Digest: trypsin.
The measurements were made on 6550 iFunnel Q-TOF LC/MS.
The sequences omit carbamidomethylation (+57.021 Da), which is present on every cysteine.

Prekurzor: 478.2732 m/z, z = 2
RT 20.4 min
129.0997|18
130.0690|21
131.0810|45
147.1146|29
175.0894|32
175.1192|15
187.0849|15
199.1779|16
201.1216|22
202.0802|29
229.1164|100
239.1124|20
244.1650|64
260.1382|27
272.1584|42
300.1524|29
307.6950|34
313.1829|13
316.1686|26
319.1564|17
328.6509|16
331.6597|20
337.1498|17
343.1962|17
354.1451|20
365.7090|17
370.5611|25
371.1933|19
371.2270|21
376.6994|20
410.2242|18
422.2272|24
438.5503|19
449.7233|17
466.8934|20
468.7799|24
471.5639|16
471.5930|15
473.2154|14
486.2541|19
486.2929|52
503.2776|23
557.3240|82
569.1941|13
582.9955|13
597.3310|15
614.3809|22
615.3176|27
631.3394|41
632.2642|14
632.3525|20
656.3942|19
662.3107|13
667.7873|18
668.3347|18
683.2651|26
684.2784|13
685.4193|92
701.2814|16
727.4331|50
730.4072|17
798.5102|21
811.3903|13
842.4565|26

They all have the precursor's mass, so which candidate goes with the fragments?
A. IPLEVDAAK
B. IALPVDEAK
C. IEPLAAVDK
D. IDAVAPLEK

IDAVAPLEK, labeled D. Matching the b and y ions to the spectrum gives 3 for A, 2 for B, 3 for C and 8 for D.

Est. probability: 90%
Marked peaks:
y1 147.11
y4 486.29
y5 557.32
y6 656.39
y7 727.43
y8 842.46
b2 229.12
b3 300.15
y3-H2O 371.23
a2 201.12
a3 272.16